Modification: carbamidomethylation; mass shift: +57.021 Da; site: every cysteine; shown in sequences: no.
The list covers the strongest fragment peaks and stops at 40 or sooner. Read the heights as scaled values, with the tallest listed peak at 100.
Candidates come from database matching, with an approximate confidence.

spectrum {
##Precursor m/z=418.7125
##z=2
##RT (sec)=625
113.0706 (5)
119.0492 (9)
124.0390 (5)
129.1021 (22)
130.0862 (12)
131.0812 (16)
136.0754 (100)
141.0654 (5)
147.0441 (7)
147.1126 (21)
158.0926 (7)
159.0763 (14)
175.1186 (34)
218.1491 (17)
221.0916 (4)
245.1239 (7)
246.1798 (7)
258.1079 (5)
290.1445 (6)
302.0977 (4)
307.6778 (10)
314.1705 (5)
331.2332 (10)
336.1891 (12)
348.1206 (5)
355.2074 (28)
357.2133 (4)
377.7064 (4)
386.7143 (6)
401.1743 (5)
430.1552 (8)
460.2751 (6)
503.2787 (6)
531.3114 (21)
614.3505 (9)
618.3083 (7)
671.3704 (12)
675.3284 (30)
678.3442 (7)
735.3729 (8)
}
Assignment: TGM[Oxidation]AEIAK
ID confidence: almost certain
Elemental formula: C34H61N9O13S | Explained intensity: 39% | Precursor neutral mass: 835.410 Da | Order not shown by the fragments: none
Assignments: y1-H2O+ = 129.1021; y1-NH3+ = 130.0862; a2+ = 131.0812; b2-H2O+ = 141.0654; y1+ = 147.1126; b2+ = 159.0763; y2+ = 218.1491; int. AEI = 314.1705; y3+ = 331.2332; int. M[Oxidation]AE = 348.1206; p-CH4SO++ = 386.7143; y4+ = 460.2751; y5+ = 531.3114; y6-CH4SO+ = 614.3505; y7-CH4SO+ = 671.3704; y6+ = 678.3442; y7+ = 735.3729

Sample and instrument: Enzymatic digestion was performed using trypsin. Run on Q Exactive, fragmented with HCD.